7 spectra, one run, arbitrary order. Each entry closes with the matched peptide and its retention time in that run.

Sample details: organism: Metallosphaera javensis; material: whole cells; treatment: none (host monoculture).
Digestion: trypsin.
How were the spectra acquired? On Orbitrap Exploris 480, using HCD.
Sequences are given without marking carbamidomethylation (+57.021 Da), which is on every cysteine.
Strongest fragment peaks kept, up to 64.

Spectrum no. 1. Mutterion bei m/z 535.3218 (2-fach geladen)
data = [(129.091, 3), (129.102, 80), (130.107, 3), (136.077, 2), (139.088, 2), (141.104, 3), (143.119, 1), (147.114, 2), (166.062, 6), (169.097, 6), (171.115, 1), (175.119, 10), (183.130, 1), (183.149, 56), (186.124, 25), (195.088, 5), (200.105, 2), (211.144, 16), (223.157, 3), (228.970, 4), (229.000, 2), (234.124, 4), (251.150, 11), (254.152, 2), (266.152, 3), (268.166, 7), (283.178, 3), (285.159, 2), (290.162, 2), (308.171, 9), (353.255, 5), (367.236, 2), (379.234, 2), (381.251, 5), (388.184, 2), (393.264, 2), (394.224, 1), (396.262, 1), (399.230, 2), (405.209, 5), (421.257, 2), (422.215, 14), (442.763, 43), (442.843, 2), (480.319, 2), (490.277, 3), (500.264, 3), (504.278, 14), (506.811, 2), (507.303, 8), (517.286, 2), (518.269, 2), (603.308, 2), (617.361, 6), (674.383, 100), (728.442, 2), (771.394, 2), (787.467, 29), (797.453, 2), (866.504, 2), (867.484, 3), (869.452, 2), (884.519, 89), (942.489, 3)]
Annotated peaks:
y1 175.119
y3 405.209
y4 504.278
y5 617.361
y6 674.383
y7 787.467
y8 884.519
y8 2+ 442.763
y9 2+ 506.811
b2 186.124
b3 283.178
b4 396.262
y3-NH3 388.184
y8-H2O 866.504
b2-NH3 169.097
b3-NH3 266.152
b4-NH3 379.234
int. IG-CO 143.119
int. IG 171.115
int. PI-CO 183.149
int. PI 211.144
int. PIG 268.166
int. PIGI 381.251
int. PIGIV 480.319
Proposed peptide: GKPIGIVTER [99%]
RT (min): 23.3

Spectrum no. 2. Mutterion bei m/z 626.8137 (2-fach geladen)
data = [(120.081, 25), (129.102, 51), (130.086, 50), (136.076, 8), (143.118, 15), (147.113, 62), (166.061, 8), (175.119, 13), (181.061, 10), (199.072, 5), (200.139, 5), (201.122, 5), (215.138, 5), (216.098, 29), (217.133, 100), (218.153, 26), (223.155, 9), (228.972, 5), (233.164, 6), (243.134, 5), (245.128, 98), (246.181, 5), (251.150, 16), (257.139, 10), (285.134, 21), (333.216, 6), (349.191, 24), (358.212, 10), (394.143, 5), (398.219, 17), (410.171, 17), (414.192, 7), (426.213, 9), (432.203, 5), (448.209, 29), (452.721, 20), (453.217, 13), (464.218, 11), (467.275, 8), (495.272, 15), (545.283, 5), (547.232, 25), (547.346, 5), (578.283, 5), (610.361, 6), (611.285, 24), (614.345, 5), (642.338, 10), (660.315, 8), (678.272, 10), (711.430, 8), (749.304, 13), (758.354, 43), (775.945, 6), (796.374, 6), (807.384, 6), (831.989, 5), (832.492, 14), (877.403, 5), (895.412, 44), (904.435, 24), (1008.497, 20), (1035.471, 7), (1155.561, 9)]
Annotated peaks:
y1 147.113
y2 218.153
y3 349.191
y4 464.218
y5 611.285
y6 758.354
y7 895.412
y7 2+ 448.209
y8 1008.497
y9 1155.561
y9 2+ 578.283
b2 245.128
b3 358.212
b4 495.272
b5 642.338
b7 904.435
b7 2+ 452.721
b8 1035.471
y1-H2O 129.102
y1-NH3 130.086
y2-H2O 200.139
y2-NH3 201.122
y7-H2O 877.403
a2 217.133
a4 467.275
a5 614.345
int. IH-CO 223.155
int. IH 251.150
int. HF-CO 257.139
int. HF 285.134
int. FDM 394.143
int. FIH 398.219
int. FFD 410.171
int. HFF 432.203
int. FIHF 545.283
int. HFFD 547.232
F immonium 120.081
Proposed peptide: PFIHFFDMAK [99%]
RT (min): 63.1

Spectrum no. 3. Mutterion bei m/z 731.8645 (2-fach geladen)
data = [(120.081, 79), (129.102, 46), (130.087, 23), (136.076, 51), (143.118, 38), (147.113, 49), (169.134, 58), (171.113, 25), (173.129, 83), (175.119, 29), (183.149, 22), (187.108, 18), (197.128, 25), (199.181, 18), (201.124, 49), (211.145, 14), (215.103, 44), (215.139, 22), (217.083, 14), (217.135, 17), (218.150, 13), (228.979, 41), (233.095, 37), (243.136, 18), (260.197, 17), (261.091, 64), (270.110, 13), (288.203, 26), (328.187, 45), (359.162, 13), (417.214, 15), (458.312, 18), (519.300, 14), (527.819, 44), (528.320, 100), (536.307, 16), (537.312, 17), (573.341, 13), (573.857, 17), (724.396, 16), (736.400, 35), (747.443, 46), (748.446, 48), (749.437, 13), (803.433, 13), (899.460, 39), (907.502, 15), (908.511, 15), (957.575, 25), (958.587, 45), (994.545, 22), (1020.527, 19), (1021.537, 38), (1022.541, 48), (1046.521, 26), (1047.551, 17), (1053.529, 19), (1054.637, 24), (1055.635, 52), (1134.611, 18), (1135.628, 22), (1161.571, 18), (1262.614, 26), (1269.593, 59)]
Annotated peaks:
y1 175.119
y4 458.312
y5 573.341
y6 736.400
y7 899.460
y8 1046.521
y9 1161.571
y10 1262.614
b2 201.124
a2 173.129
F immonium 120.081
Y immonium 136.076
Proposed peptide: SLTDFYYDLAVR [99%]
RT (min): 71.5

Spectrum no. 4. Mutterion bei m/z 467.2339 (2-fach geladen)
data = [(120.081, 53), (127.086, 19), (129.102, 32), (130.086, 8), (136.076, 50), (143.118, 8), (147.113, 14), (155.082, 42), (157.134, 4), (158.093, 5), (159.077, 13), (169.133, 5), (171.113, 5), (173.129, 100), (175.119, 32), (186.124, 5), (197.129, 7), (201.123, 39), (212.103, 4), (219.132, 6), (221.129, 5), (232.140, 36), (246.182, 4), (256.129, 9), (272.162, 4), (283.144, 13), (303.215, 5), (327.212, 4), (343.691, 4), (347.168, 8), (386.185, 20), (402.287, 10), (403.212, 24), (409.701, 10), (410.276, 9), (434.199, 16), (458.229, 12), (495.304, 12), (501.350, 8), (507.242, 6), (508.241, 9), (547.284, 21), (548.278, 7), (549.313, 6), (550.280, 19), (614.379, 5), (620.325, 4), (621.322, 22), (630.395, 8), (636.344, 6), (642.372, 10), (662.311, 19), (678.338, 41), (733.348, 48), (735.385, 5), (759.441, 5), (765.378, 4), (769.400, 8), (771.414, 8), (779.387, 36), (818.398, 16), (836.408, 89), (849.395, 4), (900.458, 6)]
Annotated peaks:
y1 175.119
y2 232.140
y3 347.168
y4 434.199
y5 547.284
y6 662.311
y7 733.348
b2 201.123
b3 272.162
y1-NH3 158.093
a2 173.129
prec-H2O 2+ 458.229
Proposed peptide: SLADLSN[+0.9840]GR [98%]
Looks chimeric with: PGTGAFPMR/2 at m/z 467.23, with b2 155.082, b3 256.129, y3 403.212, y4 550.280, y5 621.322, y6 678.338, y7 779.387, y8 836.408
RT (min): 29.4

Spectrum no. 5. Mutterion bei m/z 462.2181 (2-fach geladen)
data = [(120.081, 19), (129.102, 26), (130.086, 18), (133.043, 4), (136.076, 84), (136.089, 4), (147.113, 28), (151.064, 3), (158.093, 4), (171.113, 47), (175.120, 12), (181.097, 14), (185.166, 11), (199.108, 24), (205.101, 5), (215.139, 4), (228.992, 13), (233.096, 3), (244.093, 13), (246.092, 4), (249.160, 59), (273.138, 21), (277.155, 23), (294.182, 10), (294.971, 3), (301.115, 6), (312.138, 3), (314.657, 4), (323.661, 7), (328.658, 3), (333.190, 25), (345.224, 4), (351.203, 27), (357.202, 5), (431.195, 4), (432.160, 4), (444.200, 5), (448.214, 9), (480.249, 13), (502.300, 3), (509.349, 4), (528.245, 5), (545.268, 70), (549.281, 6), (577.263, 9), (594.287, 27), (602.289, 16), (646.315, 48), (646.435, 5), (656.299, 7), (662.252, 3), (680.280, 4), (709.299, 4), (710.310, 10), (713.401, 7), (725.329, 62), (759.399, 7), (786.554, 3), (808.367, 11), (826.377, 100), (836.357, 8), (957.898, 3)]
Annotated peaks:
y1 147.113
y2 294.182
y3 351.203
y4 480.249
y5 594.287
y6 725.329
y7 826.377
b2 199.108
y1-H2O 129.102
y1-NH3 130.086
y2-NH3 277.155
y3-H2O 333.190
y5-NH3 577.263
y7-H2O 808.367
b2-H2O 181.097
b3-H2O 312.138
a2 171.113
int. TM-CO 205.101
int. TM 233.096
int. NE 244.093
int. MN 246.092
int. NEG 301.115
F immonium 120.081
Proposed peptide: PTMNEGFK [99%]
RT (min): 23.8

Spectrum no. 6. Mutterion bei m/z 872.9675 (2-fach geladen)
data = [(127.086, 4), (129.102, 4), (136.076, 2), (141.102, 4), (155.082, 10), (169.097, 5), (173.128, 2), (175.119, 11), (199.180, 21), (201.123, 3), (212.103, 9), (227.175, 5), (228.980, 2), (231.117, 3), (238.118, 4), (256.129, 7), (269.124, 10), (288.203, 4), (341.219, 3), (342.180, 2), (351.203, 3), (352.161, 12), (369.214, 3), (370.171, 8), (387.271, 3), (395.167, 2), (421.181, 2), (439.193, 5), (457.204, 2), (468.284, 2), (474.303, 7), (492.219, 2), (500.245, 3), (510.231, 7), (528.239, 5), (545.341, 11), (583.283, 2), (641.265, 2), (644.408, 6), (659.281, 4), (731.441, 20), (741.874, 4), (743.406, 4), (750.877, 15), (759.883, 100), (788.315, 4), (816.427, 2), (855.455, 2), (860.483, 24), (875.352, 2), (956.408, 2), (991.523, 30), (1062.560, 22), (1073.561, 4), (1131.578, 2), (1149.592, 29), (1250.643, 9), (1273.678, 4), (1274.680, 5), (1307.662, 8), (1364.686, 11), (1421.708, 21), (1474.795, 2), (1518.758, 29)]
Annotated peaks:
y1 175.119
y2 288.203
y3 387.271
y4 474.303
y5 545.341
y6 644.408
y7 731.441
y8 860.483
y9 991.523
y10 1062.560
y11 1149.592
y12 1250.643
y13 1307.662
y14 1364.686
y15 1421.708
y16 1518.758
y16 2+ 759.883
y17 2+ 816.427
b2 227.175
y11-H2O 1131.578
y16-H2O 2+ 750.877
a2 199.180
int. PG-CO 127.086
int. PG 155.082
int. PGG 212.103
int. PGGG 269.124
int. PGGGT 370.171
int. PGGGTS 457.204
Proposed peptide: IIPGGGTSAMESVASVLR [99%]
RT (min): 64.5

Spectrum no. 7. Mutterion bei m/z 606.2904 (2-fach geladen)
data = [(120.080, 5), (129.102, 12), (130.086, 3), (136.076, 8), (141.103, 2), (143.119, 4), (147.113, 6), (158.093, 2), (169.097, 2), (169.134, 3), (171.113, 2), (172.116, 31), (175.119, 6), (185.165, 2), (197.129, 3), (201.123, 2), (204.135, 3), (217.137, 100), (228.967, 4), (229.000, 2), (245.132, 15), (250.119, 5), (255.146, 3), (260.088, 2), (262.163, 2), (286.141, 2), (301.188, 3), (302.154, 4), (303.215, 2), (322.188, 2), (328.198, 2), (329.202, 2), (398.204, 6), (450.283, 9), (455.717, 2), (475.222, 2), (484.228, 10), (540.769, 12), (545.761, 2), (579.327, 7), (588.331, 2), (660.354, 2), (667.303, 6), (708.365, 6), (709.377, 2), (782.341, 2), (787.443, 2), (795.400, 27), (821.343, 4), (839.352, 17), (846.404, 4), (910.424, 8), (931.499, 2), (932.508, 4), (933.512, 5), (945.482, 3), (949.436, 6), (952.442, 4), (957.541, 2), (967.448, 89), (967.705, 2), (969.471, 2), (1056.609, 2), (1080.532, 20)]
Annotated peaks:
y1 147.113
y2 303.215
y3 450.283
y4 579.327
y5 708.365
y6 795.400
y6 2+ 398.204
y7 910.424
y7 2+ 455.717
y8 967.448
y8 2+ 484.228
y9 1080.532
y9 2+ 540.769
b2 245.132
b3 302.154
y1-H2O 129.102
y1-NH3 130.086
y8-H2O 949.436
y8-H2O 2+ 475.222
a2 217.137
int. LG-CO 143.119
int. LG 171.113
int. GDS 260.088
int. LGD 286.141
F immonium 120.080
Proposed peptide: MLGDSEEFRK [99%]
RT (min): 34.6